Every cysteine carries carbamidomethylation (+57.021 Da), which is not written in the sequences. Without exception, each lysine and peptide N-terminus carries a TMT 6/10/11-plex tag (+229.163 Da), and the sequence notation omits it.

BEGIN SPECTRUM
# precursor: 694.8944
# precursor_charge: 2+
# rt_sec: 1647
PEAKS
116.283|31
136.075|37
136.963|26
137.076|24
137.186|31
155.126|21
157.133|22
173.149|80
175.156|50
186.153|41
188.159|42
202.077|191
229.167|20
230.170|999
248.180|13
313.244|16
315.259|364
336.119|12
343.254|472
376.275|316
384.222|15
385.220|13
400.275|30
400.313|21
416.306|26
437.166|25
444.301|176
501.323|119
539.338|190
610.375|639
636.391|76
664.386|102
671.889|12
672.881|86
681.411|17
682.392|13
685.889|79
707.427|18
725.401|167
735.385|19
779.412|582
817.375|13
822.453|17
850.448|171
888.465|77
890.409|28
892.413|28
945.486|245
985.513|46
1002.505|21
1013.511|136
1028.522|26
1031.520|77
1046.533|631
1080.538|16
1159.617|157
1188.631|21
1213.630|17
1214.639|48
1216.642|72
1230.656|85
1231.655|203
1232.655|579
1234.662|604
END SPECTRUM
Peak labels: y1 +K = 376.275 | y2 +Y = 539.338 | y3 +A = 610.375 | y4 +D = 725.401 | y5 +Y = 888.465 | y6 +G = 945.486 | y7 +T = 1046.533 | b1 +I = 343.254 | b2 +T = 444.301 | b3 +G = 501.323 | b4 +Y = 664.386 | b5 +D = 779.412 | b6 +A = 850.448 | b7 +Y = 1013.511 | y7-H2O = 1028.522 | a1 = 315.259 | a2 = 416.306 | a4 = 636.391 | a6 = 822.453 | a7 = 985.513 | p-H2O 2+ = 685.889 | GYD internal = 336.119 | TGYD internal = 437.166 | imm. Y = 136.075 | intact tag = 230.170
Call: ITGYDAYK - 99%
PTMs: only the fixed ones | Calculated mass: 1387.7753 Da | Precursor error: -0.8 ppm | Backbone bonds with an ion: 7 of 7 | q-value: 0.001 | Measured neutral mass: 1387.774 Da

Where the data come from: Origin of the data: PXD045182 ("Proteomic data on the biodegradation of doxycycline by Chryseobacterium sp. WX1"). The biological source of the sample is Chryseobacterium sp. P567. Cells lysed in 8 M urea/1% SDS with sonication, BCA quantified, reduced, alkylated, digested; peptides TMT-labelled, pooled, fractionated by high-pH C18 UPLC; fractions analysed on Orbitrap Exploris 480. Conditions of this sample: strain: WX1; material: cells; time: 24 h; medium: doxycycline degradation medium. Digestion protease: trypsin. The measurements used Orbitrap Exploris 480 as the mass spectrometer and HCD for fragmentation.